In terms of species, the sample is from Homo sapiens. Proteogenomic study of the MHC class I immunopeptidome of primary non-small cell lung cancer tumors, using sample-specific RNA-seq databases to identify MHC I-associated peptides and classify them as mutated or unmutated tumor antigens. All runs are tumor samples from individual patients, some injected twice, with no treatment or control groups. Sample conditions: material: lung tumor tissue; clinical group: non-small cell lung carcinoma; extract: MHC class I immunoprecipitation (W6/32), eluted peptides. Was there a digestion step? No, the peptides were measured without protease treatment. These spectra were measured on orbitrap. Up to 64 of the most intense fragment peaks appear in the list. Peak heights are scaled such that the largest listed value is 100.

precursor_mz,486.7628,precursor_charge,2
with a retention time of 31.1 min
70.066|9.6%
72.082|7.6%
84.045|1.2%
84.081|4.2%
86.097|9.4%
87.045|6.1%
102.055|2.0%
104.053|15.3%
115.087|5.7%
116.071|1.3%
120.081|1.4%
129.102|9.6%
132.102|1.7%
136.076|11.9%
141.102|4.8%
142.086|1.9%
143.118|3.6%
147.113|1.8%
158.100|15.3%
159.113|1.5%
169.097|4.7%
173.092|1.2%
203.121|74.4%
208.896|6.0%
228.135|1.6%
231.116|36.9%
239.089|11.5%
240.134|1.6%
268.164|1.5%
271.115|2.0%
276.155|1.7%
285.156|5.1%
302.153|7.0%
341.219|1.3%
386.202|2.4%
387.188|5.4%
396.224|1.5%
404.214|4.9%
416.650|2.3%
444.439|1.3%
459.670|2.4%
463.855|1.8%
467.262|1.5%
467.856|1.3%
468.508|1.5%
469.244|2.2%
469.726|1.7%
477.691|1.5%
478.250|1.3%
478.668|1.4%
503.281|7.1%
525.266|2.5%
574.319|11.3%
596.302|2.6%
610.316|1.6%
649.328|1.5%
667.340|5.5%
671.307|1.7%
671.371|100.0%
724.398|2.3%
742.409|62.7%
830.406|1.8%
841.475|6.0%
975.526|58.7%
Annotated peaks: 147.113 (y1 +K); 276.155 (y2 +E); 404.214 (y3 +Q); 503.281 (y4 +V); 574.319 (y5 +A); 671.371 (y6 +P); 742.409 (y7 +A); 841.475 (y8 +V); 231.116 (b2 +MV); 302.153 (b3 +A); 129.102 (y1-H2O); 386.202 (y3-H2O); 387.188 (y3-NH3); 724.398 (y7-H2O); 203.121 (a2); 478.250 (prec-NH3++); 141.102 (internal AP-CO); 169.097 (internal AP); 228.135 (internal VQ); 240.134 (internal APA); 268.164 (internal VAP); 396.224 (internal PAVQ); 525.266 (internal PAVQE); 70.066 (imm(P)); 72.082 (imm(V)); 84.045 (imm(E-H2O)); 84.081 (imm(K-NH3)); 102.055 (imm(E)); 104.053 (imm(M))
Possible identities:
  MVAPAVQEK - very strong
Calculated mass: 971.5110 Da; Precursor mass error: +0.0 ppm; Matched intensity: 69%; Backbone bonds with an ion: 8 of 8; Source protein: Protein phosphatase 1 regulatory subunit 3B (PPP1R3B, Q86XI6); Species: Homo sapiens; Precursor neutral mass: 971.511 Da; Residues whose order the peaks leave open: none